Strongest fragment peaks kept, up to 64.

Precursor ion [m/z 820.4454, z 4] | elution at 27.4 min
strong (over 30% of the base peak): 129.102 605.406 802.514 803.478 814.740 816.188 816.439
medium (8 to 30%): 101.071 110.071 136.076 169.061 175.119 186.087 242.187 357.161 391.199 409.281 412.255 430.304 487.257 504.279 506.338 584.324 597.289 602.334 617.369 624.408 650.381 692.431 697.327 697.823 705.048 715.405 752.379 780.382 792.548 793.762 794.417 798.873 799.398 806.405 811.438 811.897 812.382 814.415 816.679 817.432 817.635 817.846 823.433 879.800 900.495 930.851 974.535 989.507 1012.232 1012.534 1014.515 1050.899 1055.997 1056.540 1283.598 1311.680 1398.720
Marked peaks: y(1) +R = 175.12; y(5) = 602.33; y(6) +L = 715.41; y(8) +GQ = 900.50; y(11)^2 +PAV = 584.32; y(24)^3 = 879.80; y(29)^3 = 1050.90; b(19)^2 = 1056.54; b(22)^3 +PAV = 793.76; b(26)^3 = 930.85; precursor-NH3^4 = 816.19; imm. Q = 101.07; precursor-NH3^4+i = 816.44
Sequences that fit: {"KGELTLAQTGMKDVPREEKPAVGQLLNEAR": 0.90}
Elemental formula: C140H240N42O46S
Monoisotopic mass: 3277.7453 Da
Error: +2.2 ppm
Cleavages seen: 8 of 29
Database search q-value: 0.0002
Source protein: Phenylalanine--tRNA ligase alpha subunit (pheS, B2UP39)
Protein positions: 36-65

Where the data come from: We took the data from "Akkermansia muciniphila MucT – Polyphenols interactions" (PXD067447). Sampled organism(s): Akkermansia muciniphila ATCC BAA-835. The sample: strain: MucT (ATCC BAA-835); material: cells; medium: basal medium; treatment: vehicle control; time: 21 h. Protease used: trypsin. For these measurements the instrument was Orbitrap Exploris 480 and fragmentation was done by HCD.